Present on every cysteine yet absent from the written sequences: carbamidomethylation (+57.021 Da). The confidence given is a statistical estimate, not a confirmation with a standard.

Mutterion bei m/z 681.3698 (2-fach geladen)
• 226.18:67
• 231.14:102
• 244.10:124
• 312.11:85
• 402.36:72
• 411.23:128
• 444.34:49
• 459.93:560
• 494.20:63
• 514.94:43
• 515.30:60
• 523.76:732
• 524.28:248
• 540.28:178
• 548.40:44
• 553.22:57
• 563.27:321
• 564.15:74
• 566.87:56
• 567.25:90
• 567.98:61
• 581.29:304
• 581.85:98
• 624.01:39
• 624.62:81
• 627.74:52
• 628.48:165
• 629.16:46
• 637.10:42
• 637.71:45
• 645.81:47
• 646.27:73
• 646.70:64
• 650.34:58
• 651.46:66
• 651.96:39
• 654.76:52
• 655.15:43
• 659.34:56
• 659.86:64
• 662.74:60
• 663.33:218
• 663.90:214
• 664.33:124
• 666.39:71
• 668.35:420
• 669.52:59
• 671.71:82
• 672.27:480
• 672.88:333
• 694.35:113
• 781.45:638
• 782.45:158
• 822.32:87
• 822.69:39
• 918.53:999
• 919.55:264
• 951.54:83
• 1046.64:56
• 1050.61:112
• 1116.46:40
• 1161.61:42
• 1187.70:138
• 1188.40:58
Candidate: SLDKHLQEVHR
Certainty: 99%
Formula: C58H96N20O18
Calculated mass: 1360.7211 Da
Error: +2.9 ppm
Order not fixed by the main ion series: S1-L2
Assigned peaks: y2+ 312.11, y3+ 411.23, b4+ 444.34, y7++ 459.93, y8++ 523.76, y4+ 540.28, b5-H2O+ 563.27, b5-H2O+ M+1 564.15, b5+ 581.29, y5-H2O+ 650.34, a6+ 666.39, y5+ 668.35, y5+ M+1 669.52, parent-H2O++ 672.27, b6+ 694.35, y6+ 781.45, y6+ M+1 782.45, b7+ 822.32, y7+ 918.53, y7+ M+1 919.55, b8+ 951.54, y8+ 1046.64, b9+ 1050.61, y9+ 1161.61, b10+ 1187.70

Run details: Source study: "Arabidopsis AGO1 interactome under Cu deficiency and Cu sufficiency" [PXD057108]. Taxonomy: Arabidopsis thaliana. Sample details: strain: Col-0; material: seedlings; time: 12 days growth; extract: Strep-Tactin affinity purification of TST-AGO1 complexes. The digesting enzyme was trypsin. Instrument used: Orbitrap Fusion. Fragmentation used: CID. MS2 resolution: low (0.5 m/z tolerance).